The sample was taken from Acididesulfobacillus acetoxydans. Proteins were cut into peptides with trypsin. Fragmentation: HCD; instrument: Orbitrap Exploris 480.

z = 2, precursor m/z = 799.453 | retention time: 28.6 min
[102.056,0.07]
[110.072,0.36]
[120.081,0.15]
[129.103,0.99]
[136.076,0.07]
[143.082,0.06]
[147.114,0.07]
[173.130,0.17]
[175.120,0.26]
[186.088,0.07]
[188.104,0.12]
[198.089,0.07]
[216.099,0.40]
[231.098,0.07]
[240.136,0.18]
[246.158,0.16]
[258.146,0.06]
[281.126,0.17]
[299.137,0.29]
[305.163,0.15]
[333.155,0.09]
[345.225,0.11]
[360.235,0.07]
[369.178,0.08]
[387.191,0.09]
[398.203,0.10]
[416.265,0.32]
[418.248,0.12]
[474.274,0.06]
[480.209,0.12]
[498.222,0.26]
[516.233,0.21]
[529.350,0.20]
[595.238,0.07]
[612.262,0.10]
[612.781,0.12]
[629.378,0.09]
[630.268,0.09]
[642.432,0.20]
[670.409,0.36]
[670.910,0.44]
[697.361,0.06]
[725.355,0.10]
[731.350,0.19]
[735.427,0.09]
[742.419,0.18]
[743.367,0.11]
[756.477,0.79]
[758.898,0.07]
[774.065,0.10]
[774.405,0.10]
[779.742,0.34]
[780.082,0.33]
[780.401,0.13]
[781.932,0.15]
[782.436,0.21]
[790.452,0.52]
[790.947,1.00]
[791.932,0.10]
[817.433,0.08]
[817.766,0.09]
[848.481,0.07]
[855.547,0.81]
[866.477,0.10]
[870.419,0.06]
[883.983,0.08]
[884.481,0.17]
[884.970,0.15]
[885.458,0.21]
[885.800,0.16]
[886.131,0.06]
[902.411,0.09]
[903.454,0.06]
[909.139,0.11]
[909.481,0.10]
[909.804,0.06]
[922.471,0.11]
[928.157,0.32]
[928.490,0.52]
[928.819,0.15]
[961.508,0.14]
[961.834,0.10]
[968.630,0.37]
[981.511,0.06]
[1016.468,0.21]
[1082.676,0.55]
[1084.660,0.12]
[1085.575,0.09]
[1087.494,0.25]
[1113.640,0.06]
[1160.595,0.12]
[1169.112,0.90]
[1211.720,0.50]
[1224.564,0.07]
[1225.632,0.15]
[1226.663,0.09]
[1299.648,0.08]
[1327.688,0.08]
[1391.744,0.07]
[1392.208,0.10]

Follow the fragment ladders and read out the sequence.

The precursor m/z of 799.453 at charge 2+ translates to a neutral mass of 1596.891 Da.

y series, C-terminal residue first, counted from water plus a proton (19.018):
y1 175.120: +156.102 = R
y2 246.158: +71.038 = A
y3 345.225: +99.067 = V
y4 416.265: +71.040 = A
y5 529.350: +113.085 = L/I
y6 642.432: +113.082 = L/I
y7 756.477: +114.045 = N
y8 855.547: +99.070 = V
y9 968.630: +113.083 = L/I
y10 1082.676: +114.046 = N
y11 1211.720: +129.044 = E
Remainder from the last y ion to MH+: 386.18 = an unread stretch

Here is the b series, read from the N-terminus and starting from a proton (1.007):
b? 387.191: +386.184 = an unread stretch
b? 516.233: +129.042 = E
b? 743.367: +227.134 = a gap, perhaps A + R, or L/I + N, or Q + V

From these steps alone: {386.184}ENLVNLLAVAR. Leu and Ile weigh the same, so both are written L.

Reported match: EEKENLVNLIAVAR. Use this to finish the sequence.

EEK accounts for the 386.184 gap (calc. 386.180).
The peptide's calculated mass is 1596.884 Da.

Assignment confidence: confident
Marked peaks: 790.947 [precursor-NH3^2]; 855.547 [y(8)]; 756.477 [y(7)]; 1082.676 [y(10)]; 790.452 [precursor-H2O^2]; 1211.720 [y(11)]; 670.910 [y(12)^2+i]; 968.630 [y(9)]; 670.409 [y(12)^2]; 416.265 [y(4)]; 498.222 [b(4)-H2O]; 175.120 [y(1)]; 516.233 [b(4)]; 642.432 [y(6)]; 529.350 [y(5)]; 246.158 [y(2)]; 345.225 [y(3)]; 743.367 [b(6)]; 612.262 [b(5)-H2O]; 725.355 [b(6)-H2O]; 387.191 [b(3)]; 369.178 [b(3)-H2O]; 102.056 [a(1)]; 231.098 [a(2)]
Likely interfering peptide: NTTVGAGFLPAHLRPIAGSLHANGNPWSGER (4+, m/z 800.17): 216.099 [b(2)]; 731.350 [y(6)]; 1016.468 [y(9)]; 1087.494 [y(10)]; 1224.564 [y(11)]